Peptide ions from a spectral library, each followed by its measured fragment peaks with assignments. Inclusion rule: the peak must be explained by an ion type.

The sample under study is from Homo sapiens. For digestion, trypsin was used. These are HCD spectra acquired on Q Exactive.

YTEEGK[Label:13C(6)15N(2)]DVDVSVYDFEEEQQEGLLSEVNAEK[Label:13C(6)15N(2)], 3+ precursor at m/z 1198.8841
784.392,100 y7
897.474,71 y8
469.249,68 y4
1067.581,61 y10
136.076,44 Y immonium
355.206,34 y3
568.319,32 y5
697.358,31 y6
120.081,31 F immonium
137.116,29 y1-H2O
1144.520,27 b10
1196.619,27 y11
155.127,23 y1
241.081,22 int(EE-H2O)
1045.452,21 b9
240.098,21 int(EQ-H2O)
284.170,20 y2
187.107,20 int(VS)
930.422,19 b8
259.092,19 int(EE)
277.118,18 int(FE)
258.108,14 int(EQ)
1330.624,14 b12
1324.662,14 y12
101.071,13 Q immonium
831.352,13 b7
266.158,13 y2-H2O
607.275,13 b11-H2O^2
315.129,12 int(QEG)
406.160,11 int(FEE)
247.106,7 b2-H2O
1231.547,7 b11
265.117,7 b2
P(correct): 99%

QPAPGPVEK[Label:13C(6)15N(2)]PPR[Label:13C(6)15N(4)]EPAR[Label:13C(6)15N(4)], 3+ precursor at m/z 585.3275
579.321,100 parent-H2O^3
208.108,76 b2-H2O
729.409,65 y13^2
680.884,65 y12^2
652.375,46 y11^2
486.610,45 y13^3
764.923,44 y14^2
489.794,42 y8^2
101.071,31 a1
185.126,29 y1
554.314,19 y9^2
353.216,17 y3
209.092,14 b2-NH3
155.081,13 int(PG)
421.738,11 y7^2
127.087,9 int(PG-CO)
P(correct): 99%

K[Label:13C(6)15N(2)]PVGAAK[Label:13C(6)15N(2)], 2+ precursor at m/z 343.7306
137.117,100 y1-H2O
550.346,72 y6
155.127,38 y1
354.223,37 y4
254.150,30 int(PVG)
275.676,17 y6^2
396.222,15 int(PVGAA)
325.187,13 int(PVGA)
226.164,13 y2
453.291,12 y5
P(correct): 99%

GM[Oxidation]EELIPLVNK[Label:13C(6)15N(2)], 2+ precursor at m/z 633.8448
578.373,100 y5
137.116,55 y1-H2O
205.064,46 b2
269.169,46 y2
155.127,27 y1
368.237,25 y3
141.066,24 b2-CH4SO
310.211,18 int(PLV)
270.107,15 b3-CH4SO
691.460,15 y6
372.176,14 int(EEL)
334.106,14 b3
102.055,13 E immonium
252.142,11 y2-NH3
424.254,10 int(PLVN)
P(correct): 99%

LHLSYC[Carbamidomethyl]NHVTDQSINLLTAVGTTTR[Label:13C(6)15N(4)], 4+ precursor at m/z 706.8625
545.290,100 y5
816.441,94 y8
251.149,85 b2
644.357,56 y6
715.394,45 y7
769.842,43 b13-NH3^2
185.127,40 y1
769.343,39 b13-H2O^2
891.911,37 b15^2
364.233,33 b3
110.071,32 H immonium
778.347,32 b13^2
929.526,21 y9
734.832,19 b12^2
228.133,19 int(IN)
488.269,18 y4
173.092,16 int(TA)
223.155,15 a2
200.139,15 int(IN-CO)
826.383,14 b14-NH3^2
825.884,13 b14-H2O^2
136.075,12 Y immonium
948.451,12 b16^2
670.803,12 b11^2
527.278,11 y5-H2O
145.097,11 int(TA-CO)
513.232,10 b8^2
835.386,10 b14^2 13C
197.128,10 int(LT-H2O)
215.138,10 int(LT)
834.891,9 b14^2
911.515,9 y9-H2O
P(correct): 99%

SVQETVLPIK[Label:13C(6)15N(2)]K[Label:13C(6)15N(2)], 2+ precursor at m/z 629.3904
159.112,100 a2
501.372,49 y4
137.116,41 y1-H2O
101.071,33 Q immonium
187.107,26 b2
291.236,18 y2
814.571,16 y7
614.455,15 y5
347.252,15 int(PIK[Label:13C(6)15N(2)])
155.127,14 y1
258.108,13 int(QE)
943.618,12 y8
527.830,11 y9-NH3^2
527.331,11 y9-H2O^2
315.165,10 b3
211.144,10 int(LP)
183.149,8 int(LP-CO)
240.096,8 int(QE-H2O)
230.114,6 int(QE-CO)
713.523,6 y6
P(correct): 99%